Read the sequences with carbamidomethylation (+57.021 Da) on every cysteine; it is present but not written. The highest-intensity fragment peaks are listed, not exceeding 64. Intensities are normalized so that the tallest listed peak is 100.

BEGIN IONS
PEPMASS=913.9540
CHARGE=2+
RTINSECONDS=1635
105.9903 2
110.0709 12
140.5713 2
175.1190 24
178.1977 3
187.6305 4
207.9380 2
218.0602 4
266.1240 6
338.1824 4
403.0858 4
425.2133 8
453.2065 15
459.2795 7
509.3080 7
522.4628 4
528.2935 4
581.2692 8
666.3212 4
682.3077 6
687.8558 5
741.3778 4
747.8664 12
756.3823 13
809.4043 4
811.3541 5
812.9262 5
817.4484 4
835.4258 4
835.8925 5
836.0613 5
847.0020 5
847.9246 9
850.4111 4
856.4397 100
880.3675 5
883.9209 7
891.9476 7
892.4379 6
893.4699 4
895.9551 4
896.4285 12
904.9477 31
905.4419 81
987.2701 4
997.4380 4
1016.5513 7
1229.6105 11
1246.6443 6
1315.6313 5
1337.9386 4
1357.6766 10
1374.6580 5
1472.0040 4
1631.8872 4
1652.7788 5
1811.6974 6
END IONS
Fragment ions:
175.1190  y1
459.2795  y3
1016.5513  y8
1246.6443  y10
687.8558  y11²⁺
756.3823  y12²⁺
812.9262  y13²⁺
856.4397  y14²⁺
453.2065  b4
581.2692  b5
682.3077  b6
811.3541  b7
1652.7788  b14
1229.6105  y10-NH3
1357.6766  y11-NH3
747.8664  y12-NH3²⁺
847.9246  y14-NH3²⁺
880.3675  b8-H2O
425.2133  a4
904.9477  p-H2O²⁺
905.4419  p-NH3²⁺
266.1240  int. HQ
338.1824  int. SLH
110.0709  H immonium
Putative peptide: DSLHQTESVLEEQRR
Chance of being right: 99%
Molecular formula: C74H123N25O29; Theoretical neutral mass: 1825.8919 Da; Mass error: +0.9 ppm; Observed mass: 1825.893 Da; Order not fixed by the main ion series: S8-E12, Q13-R14

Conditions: Sample conditions: run type: standard. Fragmentation = HCD. No biological sample was used; the peptides were synthesised.